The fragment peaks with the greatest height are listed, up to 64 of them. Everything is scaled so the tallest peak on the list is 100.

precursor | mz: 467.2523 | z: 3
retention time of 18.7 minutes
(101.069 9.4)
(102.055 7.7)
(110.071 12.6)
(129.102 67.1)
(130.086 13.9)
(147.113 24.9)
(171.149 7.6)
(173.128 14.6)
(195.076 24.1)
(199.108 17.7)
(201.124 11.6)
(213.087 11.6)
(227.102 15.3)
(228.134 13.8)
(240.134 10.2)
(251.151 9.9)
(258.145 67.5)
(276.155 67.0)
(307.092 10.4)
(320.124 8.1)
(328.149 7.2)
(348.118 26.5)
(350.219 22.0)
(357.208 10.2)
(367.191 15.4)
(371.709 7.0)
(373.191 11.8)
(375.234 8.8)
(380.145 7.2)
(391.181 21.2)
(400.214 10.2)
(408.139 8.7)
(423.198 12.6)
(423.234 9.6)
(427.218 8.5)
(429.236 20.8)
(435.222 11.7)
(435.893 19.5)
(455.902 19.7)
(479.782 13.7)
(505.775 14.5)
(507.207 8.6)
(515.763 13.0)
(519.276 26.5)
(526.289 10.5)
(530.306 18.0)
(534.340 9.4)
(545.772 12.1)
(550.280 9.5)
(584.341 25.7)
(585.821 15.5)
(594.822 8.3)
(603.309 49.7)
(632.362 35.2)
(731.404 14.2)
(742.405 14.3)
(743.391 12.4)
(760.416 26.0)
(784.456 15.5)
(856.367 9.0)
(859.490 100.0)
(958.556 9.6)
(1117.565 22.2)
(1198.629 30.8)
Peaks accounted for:
101.069: imm Q
102.055: imm E
129.102: y(1)-18
130.086: y(1)-17
147.113: y(1)
173.128: int. TV-28
195.076: b(2)-17
199.108: int. PE-28
201.124: int. TV
227.102: int. PE
228.134: int. VQ
258.145: y(2)-18
276.155: y(2)
328.149: int. PET
371.709: y(6)-18^2
391.181: y(3)
427.218: int. PETV
429.236: y(11)^3
479.782: y(8)^2
519.276: y(4)
526.289: int. PETVV
530.306: y(9)^2
585.821: y(10)-18^2
594.822: y(10)^2
632.362: y(5)
742.405: y(6)-18
743.391: y(6)-17
760.416: y(6)
859.490: y(7)
958.556: y(8)
Possible peptides:
1) NPETVVQIKDEK, probability 99%
Mods: none | Monoisotopic mass: 1398.7355 Da | Share of listed intensity explained: 59% | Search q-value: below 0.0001 | Precursor neutral mass: 1398.735 Da

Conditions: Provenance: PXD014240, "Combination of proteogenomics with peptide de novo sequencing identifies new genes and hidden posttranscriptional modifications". The sample is from Sordaria macrospora. The sample: strain: R19027 (wild type); genotype: wild type; genome: PRJNA391581; material: mycelium; time: 7 days; medium: BMM liquid medium; method: trypsin digestion, pH 8. The protein sample was treated with trypsin for digestion.